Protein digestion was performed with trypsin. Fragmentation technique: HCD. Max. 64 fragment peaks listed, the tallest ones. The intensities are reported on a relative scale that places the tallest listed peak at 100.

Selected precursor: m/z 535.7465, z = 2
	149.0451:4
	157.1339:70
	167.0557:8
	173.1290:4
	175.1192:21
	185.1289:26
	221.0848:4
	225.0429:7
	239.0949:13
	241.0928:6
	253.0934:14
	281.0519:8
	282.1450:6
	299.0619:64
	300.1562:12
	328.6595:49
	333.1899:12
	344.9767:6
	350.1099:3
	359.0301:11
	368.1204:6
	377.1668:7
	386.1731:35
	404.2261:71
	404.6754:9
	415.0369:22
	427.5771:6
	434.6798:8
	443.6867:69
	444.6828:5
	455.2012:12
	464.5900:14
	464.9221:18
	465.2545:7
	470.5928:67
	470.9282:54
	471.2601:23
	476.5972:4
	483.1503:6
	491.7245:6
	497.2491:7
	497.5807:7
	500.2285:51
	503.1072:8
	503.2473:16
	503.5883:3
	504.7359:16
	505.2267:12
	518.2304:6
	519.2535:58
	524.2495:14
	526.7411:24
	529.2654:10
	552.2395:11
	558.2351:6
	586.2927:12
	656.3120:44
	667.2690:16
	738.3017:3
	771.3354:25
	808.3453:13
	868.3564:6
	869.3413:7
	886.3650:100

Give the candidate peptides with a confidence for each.
ALDDHDAGTR - 0.99

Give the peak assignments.
y8 (886.3650), y4 (404.2261), a2 (157.1339), y8^2+ (443.6867), y5 (519.2535), y9^2+ (500.2285), y6^2+ (328.6595), y6 (656.3120), y7^2+ (386.1731), b2 (185.1289), y7 (771.3354), p-H2O^2+ (526.7411), y1 (175.1192), b6 (667.2690), DH internal (253.0934), a5 (524.2495), y3 (333.1899), b3 (300.1562), b5 (552.2395), y8-H2O^2+ (434.6798), y8-NH3 (869.3413), y7-H2O^2+ (377.1668), b3-H2O (282.1450), y8-H2O (868.3564), DDHD internal (483.1503), DDH internal (368.1204), b7 (738.3017)